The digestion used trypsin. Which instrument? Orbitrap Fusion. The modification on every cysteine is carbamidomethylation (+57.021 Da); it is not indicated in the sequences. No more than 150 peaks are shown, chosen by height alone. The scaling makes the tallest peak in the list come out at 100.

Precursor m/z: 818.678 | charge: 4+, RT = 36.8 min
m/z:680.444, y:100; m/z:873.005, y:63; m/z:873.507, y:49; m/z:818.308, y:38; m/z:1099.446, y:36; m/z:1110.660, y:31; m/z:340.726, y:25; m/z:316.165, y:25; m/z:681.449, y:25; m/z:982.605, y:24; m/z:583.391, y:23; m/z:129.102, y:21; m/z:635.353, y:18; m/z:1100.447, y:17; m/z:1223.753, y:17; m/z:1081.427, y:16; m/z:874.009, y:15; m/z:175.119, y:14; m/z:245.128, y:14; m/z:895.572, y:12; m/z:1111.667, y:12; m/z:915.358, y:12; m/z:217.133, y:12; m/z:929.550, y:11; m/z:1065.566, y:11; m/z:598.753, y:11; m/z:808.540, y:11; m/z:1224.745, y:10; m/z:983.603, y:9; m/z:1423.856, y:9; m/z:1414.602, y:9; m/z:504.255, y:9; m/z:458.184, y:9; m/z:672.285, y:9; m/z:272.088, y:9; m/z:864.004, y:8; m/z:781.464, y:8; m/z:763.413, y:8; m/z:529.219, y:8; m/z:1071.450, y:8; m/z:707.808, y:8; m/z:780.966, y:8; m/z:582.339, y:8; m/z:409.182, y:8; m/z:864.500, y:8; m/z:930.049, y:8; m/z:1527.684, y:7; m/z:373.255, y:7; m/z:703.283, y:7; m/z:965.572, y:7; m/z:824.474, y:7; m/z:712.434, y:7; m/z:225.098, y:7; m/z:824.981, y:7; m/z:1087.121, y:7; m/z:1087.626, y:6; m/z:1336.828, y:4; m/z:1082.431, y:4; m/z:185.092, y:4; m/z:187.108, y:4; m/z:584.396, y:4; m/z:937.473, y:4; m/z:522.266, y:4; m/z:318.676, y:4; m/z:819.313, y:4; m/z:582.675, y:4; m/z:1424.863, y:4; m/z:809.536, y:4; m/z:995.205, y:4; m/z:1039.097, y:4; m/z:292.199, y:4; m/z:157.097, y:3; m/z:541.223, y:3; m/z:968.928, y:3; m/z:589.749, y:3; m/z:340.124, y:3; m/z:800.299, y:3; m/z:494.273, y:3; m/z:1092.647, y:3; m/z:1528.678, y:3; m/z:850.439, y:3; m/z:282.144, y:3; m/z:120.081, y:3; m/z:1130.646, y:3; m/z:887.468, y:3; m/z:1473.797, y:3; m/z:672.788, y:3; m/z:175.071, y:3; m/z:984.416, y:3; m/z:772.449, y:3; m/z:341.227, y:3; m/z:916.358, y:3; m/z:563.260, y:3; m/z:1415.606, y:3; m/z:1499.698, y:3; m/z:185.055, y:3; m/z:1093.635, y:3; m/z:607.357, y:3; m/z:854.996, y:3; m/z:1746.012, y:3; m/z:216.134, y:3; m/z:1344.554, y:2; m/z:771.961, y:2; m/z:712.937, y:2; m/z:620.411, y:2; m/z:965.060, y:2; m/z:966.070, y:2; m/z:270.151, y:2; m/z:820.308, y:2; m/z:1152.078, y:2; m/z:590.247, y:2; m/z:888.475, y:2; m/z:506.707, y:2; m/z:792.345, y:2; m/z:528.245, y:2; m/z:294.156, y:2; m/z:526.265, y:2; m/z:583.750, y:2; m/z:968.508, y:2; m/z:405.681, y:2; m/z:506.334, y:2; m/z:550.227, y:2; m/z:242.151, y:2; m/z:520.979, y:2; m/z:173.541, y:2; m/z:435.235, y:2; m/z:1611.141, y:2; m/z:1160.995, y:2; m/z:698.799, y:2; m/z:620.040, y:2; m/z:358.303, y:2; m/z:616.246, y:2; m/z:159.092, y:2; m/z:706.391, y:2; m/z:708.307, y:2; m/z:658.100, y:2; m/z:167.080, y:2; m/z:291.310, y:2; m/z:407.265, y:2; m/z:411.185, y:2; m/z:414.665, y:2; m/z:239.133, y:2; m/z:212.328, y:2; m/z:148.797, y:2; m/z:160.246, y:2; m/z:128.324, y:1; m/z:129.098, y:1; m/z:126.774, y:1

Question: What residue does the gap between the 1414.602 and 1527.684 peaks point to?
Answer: The gap equals 113.082 and corresponds to leucine or isoleucine (L/I), which has a residue mass of 113.084.

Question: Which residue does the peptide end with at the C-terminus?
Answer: Arginine, symbol R.

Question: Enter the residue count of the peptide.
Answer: 30 amino acid residues.

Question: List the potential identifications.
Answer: DSSPCRDPPSPFALPSHSLIQSSKPPIVVR
Match confidence: near certain
Could also be: n/a

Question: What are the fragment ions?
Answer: 680.444 [y6] | 873.005 [y16^2+] | 873.507 [y16^2+ M+1] | 1099.446 [b10] | 1110.660 [y10] | 340.726 [y6^2+] | 316.165 [int PFA] | 681.449 [y6 M+1] | 982.605 [y9] | 583.391 [y5] | 635.353 [int PSHSLI] | 1100.447 [b10 M+1] | 1223.753 [y11] | 1081.427 [b10-H2O] | 874.009 [y16^2+ M+2] | 175.119 [y1] | 245.128 [int PF] | 895.572 [y8] | 1111.667 [y10 M+1] | 915.358 [b8] | 217.133 [int PF-CO] | 929.550 [y17^2+] | 598.753 [b11^2+] | 808.540 [y7] | 983.603 [y9 M+1] | 1423.856 [y13] | 1414.602 [b13] | 458.184 [b8^2+] | 672.285 [b12^2+] | 272.088 [b3-H2O] | 864.004 [y16-H2O^2+] | 781.464 [y14^2+ M+1] | 529.219 [int PCRD] | 1071.450 [a10] | 707.808 [b13^2+] | 780.966 [y14^2+] | 582.339 [y16^3+] | 409.182 [int PSHS] | 864.500 [y16-H2O^2+ M+1] | 930.049 [y17^2+ M+1] | 1527.684 [b14] | 373.255 [y3] | 703.283 [b6] | 965.572 [y9-NH3] | 824.474 [y15^2+] | 712.434 [y13^2+] | 225.098 [int SH] | 824.981 [y15^2+ M+1] | 1087.121 [y20^2+] | 1087.626 [y20^2+ M+1] | 1336.828 [y12] | 1082.431 [b10-H2O M+1] | 185.092 [int SP] | 584.396 [y5 M+1] | 522.266 [int PSHSL] | 582.675 [y16^3+ M+1] | 1424.863 [y13 M+1] | 809.536 [y7 M+1] | 292.199 [y5^2+] | 157.097 [int SP-CO] | 541.223 [b10-H2O^2+] | 589.749 [b11-H2O^2+] | 800.299 [b7-H2O] | 1092.647 [y10-H2O] | 1528.678 [b14 M+1] | 282.144 [int PPS] | 120.081 [imm F] | 1130.646 [y21^2+] | 672.788 [b12^2+ M+1] | 175.071 [a2] | 772.449 [y14-NH3^2+] | 341.227 [y6^2+ M+1] | 916.358 [b8 M+1] | 1415.606 [b13 M+1] | 1499.698 [a14] | 185.055 [b2-H2O] | 1093.635 [y10-NH3] | 216.134 [int SK] | 771.961 [y14-H2O^2+] | 712.937 [y13^2+ M+1] | 965.060 [y18^2+] | 590.247 [b11-H2O^2+ M+1] | 506.707 [b9^2+] | 526.265 [int PPSPF] | 506.334 [int PPIVV] | 550.227 [b10^2+] | 242.151 [int IQ] | 520.979 [y14^3+] | 435.235 [int LPSH] | 698.799 [b13-H2O^2+] | 620.040 [y17^3+] | 708.307 [b13^2+ M+1] | 167.080 [int SP-H2O] | 407.265 [int PPIV]

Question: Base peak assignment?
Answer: m/z 680.444 represents y6, namely the last 6 residues (PPIVVR), charge 1+.

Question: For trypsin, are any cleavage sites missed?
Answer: No cut occurred after R6, so the count is 1.